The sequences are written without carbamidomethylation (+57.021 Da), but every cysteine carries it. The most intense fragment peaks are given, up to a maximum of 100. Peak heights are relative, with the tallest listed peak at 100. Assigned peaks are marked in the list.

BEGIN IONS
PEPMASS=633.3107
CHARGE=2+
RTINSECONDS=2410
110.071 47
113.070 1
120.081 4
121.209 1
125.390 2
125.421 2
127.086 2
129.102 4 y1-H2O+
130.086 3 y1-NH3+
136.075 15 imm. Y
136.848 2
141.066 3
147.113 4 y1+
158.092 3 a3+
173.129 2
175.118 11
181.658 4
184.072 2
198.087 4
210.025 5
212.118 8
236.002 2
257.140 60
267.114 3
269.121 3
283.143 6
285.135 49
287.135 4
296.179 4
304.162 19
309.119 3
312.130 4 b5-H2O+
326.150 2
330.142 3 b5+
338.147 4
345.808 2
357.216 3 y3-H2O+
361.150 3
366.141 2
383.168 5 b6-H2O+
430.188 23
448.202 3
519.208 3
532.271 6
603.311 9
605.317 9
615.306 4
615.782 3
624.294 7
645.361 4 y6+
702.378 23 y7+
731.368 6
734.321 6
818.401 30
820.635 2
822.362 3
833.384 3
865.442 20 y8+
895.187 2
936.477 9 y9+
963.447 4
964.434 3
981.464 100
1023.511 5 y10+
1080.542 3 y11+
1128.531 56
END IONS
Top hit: GGAGSAYGGNVEVK
How sure: 99%
Chemical formula: C53H84N16O20; Mass error: +1.6 ppm; Intensity explained: 16%; Bond coverage: 7 of 13; From protein: Probable glutamine synthetase GlnA3 (Glutamine synthase) (GS-I) (glnA3, O07752); Position in protein: 326-339; Precursor neutral mass: 1264.607 Da; Residues the ladder does not order: G1-A3, G9-V13
Probably mixed in: HFYSQAVEER/2 at m/z 633.30, with 175.12 = y1+; 285.14 = b2+; 304.16 = y2+; 532.27 = y4+; 603.31 = y5+; 731.37 = y6+; 734.32 = b6+; 818.40 = y7+; 981.46 = y8+; 1128.53 = y9+

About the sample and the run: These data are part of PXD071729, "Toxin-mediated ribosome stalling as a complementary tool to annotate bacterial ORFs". Sample from Mycobacterium tuberculosis H37Rv. The digestion used trypsin. These spectra were measured on Orbitrap Eclipse.